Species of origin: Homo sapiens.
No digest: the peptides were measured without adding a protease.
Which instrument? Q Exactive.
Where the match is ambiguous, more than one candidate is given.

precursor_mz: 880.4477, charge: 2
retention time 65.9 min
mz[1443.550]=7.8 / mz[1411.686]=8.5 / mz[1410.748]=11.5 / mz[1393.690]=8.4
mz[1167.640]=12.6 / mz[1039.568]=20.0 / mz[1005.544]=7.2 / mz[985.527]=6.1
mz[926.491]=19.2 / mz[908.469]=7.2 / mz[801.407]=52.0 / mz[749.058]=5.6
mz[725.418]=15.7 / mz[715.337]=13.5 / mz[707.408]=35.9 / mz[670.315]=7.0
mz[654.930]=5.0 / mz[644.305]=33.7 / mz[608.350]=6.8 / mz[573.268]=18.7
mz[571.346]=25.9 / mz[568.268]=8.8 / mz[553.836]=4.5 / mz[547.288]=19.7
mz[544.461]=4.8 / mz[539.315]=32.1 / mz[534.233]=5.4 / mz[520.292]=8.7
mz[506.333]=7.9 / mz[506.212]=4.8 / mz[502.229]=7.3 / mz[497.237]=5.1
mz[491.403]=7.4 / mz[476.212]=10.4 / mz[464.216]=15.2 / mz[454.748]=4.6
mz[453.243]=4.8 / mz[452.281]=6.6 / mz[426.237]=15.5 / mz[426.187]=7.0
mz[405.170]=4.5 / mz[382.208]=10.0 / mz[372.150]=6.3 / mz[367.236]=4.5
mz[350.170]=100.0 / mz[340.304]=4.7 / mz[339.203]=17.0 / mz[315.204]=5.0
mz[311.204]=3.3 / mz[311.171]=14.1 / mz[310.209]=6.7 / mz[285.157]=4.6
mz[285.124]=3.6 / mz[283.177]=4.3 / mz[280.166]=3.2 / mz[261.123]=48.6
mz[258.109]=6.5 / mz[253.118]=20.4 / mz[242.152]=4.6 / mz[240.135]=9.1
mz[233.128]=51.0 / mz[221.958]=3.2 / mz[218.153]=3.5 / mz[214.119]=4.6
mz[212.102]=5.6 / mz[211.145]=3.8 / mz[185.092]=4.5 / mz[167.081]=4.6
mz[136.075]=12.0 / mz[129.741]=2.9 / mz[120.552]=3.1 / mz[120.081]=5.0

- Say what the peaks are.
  {"y2": 253.118, "y3": 350.170, "y4": 464.216, "b2": 185.092, "b4": 426.237, "b5": 539.315, "b7": 725.418, "b9": 926.491, "b10": 1039.568, "b11": 1167.640, "b13": 1410.748, "b2-H2O": 167.081, "b3-H2O": 280.166, "b6-H2O": 608.350, "b7-H2O": 707.408, "b9-H2O": 908.469, "b13-NH3": 1393.690, "int PLQ": 339.203, "int QEN": 372.150, "immonium Y": 136.075}

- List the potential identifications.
  SPLQLSVSNLQENPYA 99%

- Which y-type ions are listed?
  y2, y3 and y4.

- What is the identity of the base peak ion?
  The m/z 350.170 peak is y3, meaning the last 3 residues (PYA), charge 1+.

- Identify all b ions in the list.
  b2, b4, b5, b7, b9, b10, b11 and b13.

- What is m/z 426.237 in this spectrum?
  The peak at m/z 426.237 belongs to b4, i.e. the first 4 residues (SPLQ), charge 1+.